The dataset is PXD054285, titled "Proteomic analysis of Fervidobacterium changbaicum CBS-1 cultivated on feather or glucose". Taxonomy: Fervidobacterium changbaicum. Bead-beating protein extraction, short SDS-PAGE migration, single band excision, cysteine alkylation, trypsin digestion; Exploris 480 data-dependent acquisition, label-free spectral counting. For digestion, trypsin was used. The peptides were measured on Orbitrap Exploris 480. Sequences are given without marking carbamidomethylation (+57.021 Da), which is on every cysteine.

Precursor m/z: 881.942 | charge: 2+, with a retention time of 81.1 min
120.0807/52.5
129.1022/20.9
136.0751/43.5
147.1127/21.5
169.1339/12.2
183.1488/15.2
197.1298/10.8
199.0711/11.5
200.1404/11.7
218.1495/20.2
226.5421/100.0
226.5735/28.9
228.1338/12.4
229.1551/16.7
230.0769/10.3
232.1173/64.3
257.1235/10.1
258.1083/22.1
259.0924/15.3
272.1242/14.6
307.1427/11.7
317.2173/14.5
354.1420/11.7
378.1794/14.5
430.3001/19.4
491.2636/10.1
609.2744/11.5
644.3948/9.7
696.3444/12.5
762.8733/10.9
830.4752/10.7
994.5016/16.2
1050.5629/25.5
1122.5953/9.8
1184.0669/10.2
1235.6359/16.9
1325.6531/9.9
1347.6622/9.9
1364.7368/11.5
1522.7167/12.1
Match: GDVQQNAGYWDVLVAK, probability 99%
Formula: C79H119N21O25 | Theoretical neutral mass: 1761.8686 Da | Intensity explained: 30% | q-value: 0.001 | Protein match: Fibronectin type-III domain-containing protein (CBS1_06750, A0ABX5QSF4) | Position in protein: 1003-1018 | Observed mass: 1761.869 Da | Termini: one end was not made by the enzyme | Stretches of unproven order: G1-V3, N6-A7, G8-Y9, D11-V12
Fragment matches:
y_1-18: 129.10
imm Y: 136.08
y_1: 147.11
y_2-18: 200.14
y_2: 218.15
b_3: 272.12
y_3: 317.22
y_4: 430.30
y_6: 644.39
y_7: 830.48
y_9: 1050.56
y_11: 1235.64